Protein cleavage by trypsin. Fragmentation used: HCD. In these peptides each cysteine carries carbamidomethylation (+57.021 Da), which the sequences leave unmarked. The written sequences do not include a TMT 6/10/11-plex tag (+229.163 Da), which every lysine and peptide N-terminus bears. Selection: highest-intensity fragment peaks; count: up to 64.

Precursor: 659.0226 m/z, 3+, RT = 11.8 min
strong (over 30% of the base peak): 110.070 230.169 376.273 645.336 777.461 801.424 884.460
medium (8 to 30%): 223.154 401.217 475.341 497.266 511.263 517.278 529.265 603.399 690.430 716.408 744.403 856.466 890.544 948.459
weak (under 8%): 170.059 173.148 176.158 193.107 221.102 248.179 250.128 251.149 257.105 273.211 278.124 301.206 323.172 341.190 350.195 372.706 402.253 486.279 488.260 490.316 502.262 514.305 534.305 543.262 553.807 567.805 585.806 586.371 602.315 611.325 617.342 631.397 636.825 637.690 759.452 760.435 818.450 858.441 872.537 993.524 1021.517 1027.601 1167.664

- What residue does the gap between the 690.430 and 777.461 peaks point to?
  Gap of 87.031 observed, consistent with residue mass 87.032 for serine (S).

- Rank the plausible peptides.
  ATDQVGM[+15.9949]HISSQVK
Estimated confidence: 0.99
Competing matches: n/a

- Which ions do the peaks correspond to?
  110.070 is immonium H, 223.154 is HI-CO internal, 230.169 is tag ion, 251.149 is HI internal, 273.211 is a_1, 301.206 is b_1, 376.273 is y_1, 402.253 is b_2, 475.341 is y_2, 514.305 is y_7²⁺, 517.278 is b_3, 543.262 is b_8²⁺, 586.371 is y_3-NH3, 603.399 is y_3, 617.342 is a_4, 637.690 is prec-CH4SO³⁺, 645.336 is b_4, 690.430 is y_4, 716.408 is a_5, 744.403 is b_5, 759.452 is y_5-H2O, 760.435 is y_5-NH3, 777.461 is y_5, 801.424 is b_6, 872.537 is y_6-H2O, 884.460 is b_7-CH4SO, 890.544 is y_6, 948.459 is b_7, 1021.517 is b_8-CH4SO, 1027.601 is y_7, 1167.664 is y_9-CH4SO

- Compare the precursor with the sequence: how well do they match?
  That is an error of -7.6 ppm, since the calculated m/z is 659.0276.

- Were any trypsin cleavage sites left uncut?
  None present.

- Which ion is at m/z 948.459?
  mz=948.459; ion=b_7; description=the first 7 residues (ATDQVGM), charge 1+